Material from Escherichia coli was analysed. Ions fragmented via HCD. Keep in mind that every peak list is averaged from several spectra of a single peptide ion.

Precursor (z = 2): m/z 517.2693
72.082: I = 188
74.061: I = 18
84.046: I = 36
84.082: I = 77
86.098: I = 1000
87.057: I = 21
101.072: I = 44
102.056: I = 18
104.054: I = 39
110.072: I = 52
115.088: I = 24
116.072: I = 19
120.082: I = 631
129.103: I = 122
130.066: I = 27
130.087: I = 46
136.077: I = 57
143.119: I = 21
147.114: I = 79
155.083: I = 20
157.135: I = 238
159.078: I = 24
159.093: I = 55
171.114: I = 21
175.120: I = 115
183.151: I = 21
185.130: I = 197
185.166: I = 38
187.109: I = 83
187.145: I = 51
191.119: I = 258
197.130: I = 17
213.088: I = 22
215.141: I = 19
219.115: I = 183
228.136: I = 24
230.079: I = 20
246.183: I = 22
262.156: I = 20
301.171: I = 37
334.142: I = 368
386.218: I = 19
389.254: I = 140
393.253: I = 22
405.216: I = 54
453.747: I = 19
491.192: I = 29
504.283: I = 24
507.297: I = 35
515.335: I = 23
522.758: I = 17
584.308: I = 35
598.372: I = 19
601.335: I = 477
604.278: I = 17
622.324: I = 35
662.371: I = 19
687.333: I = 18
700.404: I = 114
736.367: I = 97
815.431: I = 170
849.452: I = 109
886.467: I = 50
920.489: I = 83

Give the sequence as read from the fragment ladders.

The precursor is at m/z 517.2693, its charge is 2+, and its neutral mass is 1032.524 Da.

Series: y; read from: C-terminus; start: water plus a proton (19.018):
y1 175.120: +156.102 = R
y3 389.254: +214.134 = a gap that may be L/I + T (this step gives no order)
y4 504.283: +115.029 = D
y5 601.335: +97.052 = P
y6 700.404: +99.069 = V
y7 815.431: +115.027 = D
y8 886.467: +71.036 = A
MH+ - last y ion: 147.06 = F

Take a proton (1.007) as the start and read the b series from the N-terminus:
b2 219.115: +218.108 = a gap that may be A + F (this step gives no order)
b3 334.142: +115.027 = D

So far the sequence reads FADVPD[gap 214.134]R, with masses in place of the unread parts.

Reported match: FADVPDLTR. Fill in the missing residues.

The gap of 214.134 is LT, calculated 214.132.
The peptide's calculated mass is 1032.524 Da.

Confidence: secure, 99%
Annotation: imm. V at 72.082; imm. T at 74.061; imm. L/I at 86.098; imm. F at 120.082; y1+ at 175.120; int(LT-CO) at 187.145; a2+ at 191.119; int(VP) at 197.130; int(PD) at 213.088; int(LT) at 215.141; b2+ at 219.115; y5++ at 301.171; b3+ at 334.142; y3+ at 389.254; y4+ at 504.283; y5-NH3+ at 584.308; y5+ at 601.335; y6+ at 700.404; y7+ at 815.431; y8+ at 886.467